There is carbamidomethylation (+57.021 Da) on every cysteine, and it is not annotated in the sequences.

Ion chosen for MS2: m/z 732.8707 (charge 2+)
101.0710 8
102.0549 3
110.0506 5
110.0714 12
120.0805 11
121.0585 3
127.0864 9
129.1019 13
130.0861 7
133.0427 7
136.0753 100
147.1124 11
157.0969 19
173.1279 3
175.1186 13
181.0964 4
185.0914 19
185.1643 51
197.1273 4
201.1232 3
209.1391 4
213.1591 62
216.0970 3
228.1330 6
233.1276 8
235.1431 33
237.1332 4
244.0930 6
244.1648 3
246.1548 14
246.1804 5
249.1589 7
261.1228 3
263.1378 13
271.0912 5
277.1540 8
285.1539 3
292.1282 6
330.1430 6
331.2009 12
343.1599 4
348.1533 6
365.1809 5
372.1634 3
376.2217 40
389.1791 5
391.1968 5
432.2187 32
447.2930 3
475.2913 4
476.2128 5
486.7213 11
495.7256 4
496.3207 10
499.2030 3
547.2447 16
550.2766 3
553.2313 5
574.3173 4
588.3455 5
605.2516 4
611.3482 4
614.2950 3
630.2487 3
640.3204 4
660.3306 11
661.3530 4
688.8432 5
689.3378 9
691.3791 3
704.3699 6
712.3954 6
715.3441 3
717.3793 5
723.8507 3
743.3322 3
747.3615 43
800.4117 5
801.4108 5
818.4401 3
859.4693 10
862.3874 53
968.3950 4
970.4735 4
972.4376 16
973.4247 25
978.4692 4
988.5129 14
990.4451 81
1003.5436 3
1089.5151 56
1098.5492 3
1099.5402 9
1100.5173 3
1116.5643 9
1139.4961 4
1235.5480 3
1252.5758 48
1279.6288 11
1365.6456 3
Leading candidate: VLYVQDSLDGEAR
Confidence: 0.99
Modified residues: none | Elemental formula: C63H101N17O23 | Calculated monoisotopic mass: 1463.7256 Da | Neutral mass: 1463.727 Da
Labelled peaks: immonium Q (101.0710) | immonium E (102.0549) | immonium Y (136.0753) | SL-CO internal (173.1279) | y1 (175.1186) | a2 (185.1643) | SL internal (201.1232) | b2 (213.1591) | QD-CO internal (216.0970) | VQ internal (228.1330) | YV-CO internal (235.1431) | QD internal (244.0930) | y2 (246.1548) | LY-CO internal (249.1589) | YV internal (263.1378) | LY internal (277.1540) | VQD internal (343.1599) | y7-H2O++ (365.1809) | b3 (376.2217) | YVQ internal (391.1968) | y4 (432.2187) | a4 (447.2930) | b4 (475.2913) | y9-H2O++ (486.7213) | y9++ (495.7256) | y5 (547.2447) | y6 (660.3306) | y7 (747.3615) | y8 (862.3874) | y9-H2O (972.4376) | y9-NH3 (973.4247) | y9 (990.4451) | y10 (1089.5151) | y11-NH3 (1235.5480) | y11 (1252.5758)

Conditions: Organism: Canis lupus lupus. The protease used was trypsin. Spectrometer: Q Exactive.